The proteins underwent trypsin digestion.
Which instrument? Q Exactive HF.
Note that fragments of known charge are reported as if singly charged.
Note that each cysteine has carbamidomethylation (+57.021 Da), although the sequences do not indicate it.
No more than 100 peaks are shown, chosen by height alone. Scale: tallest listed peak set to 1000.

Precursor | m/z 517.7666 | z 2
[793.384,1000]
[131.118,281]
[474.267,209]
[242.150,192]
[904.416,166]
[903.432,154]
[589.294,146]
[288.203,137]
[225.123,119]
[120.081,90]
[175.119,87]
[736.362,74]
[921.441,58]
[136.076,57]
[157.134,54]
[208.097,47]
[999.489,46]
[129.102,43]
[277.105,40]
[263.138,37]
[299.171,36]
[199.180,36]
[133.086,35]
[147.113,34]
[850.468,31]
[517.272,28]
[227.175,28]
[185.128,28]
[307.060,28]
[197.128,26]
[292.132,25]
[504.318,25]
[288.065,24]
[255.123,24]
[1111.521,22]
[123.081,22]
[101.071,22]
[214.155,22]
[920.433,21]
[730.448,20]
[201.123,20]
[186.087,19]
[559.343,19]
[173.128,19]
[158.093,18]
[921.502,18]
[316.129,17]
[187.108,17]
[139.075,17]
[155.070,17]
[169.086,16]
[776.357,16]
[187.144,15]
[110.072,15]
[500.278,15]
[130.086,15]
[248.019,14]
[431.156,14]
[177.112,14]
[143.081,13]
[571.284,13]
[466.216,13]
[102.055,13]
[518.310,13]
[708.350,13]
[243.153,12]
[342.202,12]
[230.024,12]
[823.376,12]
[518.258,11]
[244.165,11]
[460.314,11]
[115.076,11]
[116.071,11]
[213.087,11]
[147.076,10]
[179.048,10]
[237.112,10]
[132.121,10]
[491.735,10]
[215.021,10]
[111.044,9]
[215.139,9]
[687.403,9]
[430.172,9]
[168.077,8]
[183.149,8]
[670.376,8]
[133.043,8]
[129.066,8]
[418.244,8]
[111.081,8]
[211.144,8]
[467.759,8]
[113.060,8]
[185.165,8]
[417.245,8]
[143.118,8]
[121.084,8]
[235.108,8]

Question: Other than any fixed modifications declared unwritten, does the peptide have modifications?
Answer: No reportable modification.

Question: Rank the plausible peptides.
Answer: LQGFDGELR
Match confidence: 99%

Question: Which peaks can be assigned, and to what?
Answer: {"175.119": "y1", "288.203": "y2", "417.245": "y3", "474.267": "y4", "589.294": "y5", "736.362": "y6", "793.384": "y7", "921.441": "y8", "242.150": "b2", "299.171": "b3", "158.093": "y1-NH3", "571.284": "y5-H2O", "776.357": "y7-NH3", "903.432": "y8-H2O", "904.416": "y8-NH3", "225.123": "b2-NH3", "214.155": "a2", "186.087": "internal-QG", "101.071": "imm Q", "102.055": "imm E", "120.081": "imm F", "121.084": "imm F isotope", "243.153": "b2 isotope"}

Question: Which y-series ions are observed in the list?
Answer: y1, y2, y3, y4, y5, y6, y7 and y8.